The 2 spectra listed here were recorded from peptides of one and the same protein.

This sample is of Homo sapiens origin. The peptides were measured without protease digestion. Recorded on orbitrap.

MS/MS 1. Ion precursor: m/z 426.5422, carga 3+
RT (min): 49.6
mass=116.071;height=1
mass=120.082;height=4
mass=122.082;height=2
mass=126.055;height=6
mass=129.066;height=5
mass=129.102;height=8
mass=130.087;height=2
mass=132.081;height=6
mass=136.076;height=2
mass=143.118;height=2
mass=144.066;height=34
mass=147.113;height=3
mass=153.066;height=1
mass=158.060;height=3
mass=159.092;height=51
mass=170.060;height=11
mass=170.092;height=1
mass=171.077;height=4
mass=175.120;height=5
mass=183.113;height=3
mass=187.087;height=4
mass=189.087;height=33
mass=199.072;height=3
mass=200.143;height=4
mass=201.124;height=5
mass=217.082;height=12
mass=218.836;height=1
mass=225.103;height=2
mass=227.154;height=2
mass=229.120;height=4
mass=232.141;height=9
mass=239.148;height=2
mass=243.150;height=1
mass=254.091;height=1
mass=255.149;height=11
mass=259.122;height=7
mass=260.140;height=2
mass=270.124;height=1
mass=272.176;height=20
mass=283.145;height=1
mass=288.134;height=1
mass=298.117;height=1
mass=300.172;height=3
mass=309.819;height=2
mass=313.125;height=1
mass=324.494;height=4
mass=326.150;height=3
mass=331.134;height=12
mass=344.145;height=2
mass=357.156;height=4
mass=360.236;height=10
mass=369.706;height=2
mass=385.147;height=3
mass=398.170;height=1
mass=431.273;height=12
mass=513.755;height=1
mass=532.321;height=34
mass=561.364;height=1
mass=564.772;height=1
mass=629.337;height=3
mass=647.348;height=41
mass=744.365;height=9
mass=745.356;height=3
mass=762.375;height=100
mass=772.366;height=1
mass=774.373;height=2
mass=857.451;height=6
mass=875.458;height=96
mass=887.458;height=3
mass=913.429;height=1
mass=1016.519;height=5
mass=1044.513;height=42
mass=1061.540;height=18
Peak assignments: 159.092 imm W; 175.120 y1; 189.087 a2; 199.072 b2-H2O; 201.124 int(LD-CO); 217.082 b2; 229.120 int(LD); 232.141 y2; 260.140 int(TW-CO); 270.124 int(TW-H2O); 272.176 int(WL-CO); 288.134 int(TW); 300.172 int(WL); 344.145 int(LDD); 360.236 y3; 385.147 b3-H2O; 431.273 y4; 532.321 y5; 629.337 y6-H2O; 647.348 y6; 744.365 y7-H2O; 762.375 y7; 857.451 y8-H2O; 875.458 y8; 1044.513 y9-NH3; 1061.540 y9
First choice: DTWLDDTAKGR, 99%

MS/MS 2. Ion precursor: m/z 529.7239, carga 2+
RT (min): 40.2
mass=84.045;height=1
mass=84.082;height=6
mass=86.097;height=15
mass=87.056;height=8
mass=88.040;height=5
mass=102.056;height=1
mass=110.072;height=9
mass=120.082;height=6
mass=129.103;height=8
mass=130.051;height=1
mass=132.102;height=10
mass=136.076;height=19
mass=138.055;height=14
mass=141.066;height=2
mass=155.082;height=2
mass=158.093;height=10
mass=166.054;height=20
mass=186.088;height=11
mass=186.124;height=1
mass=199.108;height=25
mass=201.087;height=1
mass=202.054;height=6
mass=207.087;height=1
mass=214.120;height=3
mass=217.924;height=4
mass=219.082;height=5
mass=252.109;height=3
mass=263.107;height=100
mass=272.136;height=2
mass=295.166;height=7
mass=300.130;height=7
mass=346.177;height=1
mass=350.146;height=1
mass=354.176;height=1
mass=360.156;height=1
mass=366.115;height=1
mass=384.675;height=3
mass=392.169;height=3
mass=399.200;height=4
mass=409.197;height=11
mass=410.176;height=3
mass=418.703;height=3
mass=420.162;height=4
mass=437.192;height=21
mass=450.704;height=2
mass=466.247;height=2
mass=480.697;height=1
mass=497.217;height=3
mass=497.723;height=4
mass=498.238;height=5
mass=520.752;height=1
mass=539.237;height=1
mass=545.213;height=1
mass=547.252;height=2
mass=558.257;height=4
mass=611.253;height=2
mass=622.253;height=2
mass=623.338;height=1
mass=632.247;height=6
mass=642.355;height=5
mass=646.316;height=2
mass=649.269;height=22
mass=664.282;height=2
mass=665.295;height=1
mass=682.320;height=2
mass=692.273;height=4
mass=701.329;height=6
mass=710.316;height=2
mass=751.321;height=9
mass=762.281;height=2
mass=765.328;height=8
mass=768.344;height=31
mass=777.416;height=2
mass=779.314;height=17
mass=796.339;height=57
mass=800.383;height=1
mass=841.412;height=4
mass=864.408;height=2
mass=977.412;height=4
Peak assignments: 87.056 a1; 88.040 imm D; 102.056 y1-CH4SO; 110.072 imm H; 120.082 imm F; 158.093 a2; 166.054 y1; 186.088 b2; 199.108 y2-CH4SO; 252.109 int(NH); 263.107 y2; 272.136 a3; 300.130 b3; 346.177 y3-CH4SO; 350.146 int(HPD); 360.156 int(PDF); 409.197 a4; 410.176 y3; 420.162 b4-NH3; 437.192 b4; 497.217 int(HPDF); 497.723 precursor-CH4SO^2; 558.257 y5-CH4SO; 622.253 y5; 632.247 b6-NH3; 649.269 b6; 768.344 a7; 779.314 b7-NH3; 796.339 b7
First choice: NANHPDFPM(+15.99), 99%

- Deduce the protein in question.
  Cytoplasmic dynein 1 heavy chain 1 (DYNC1H1, Q14204).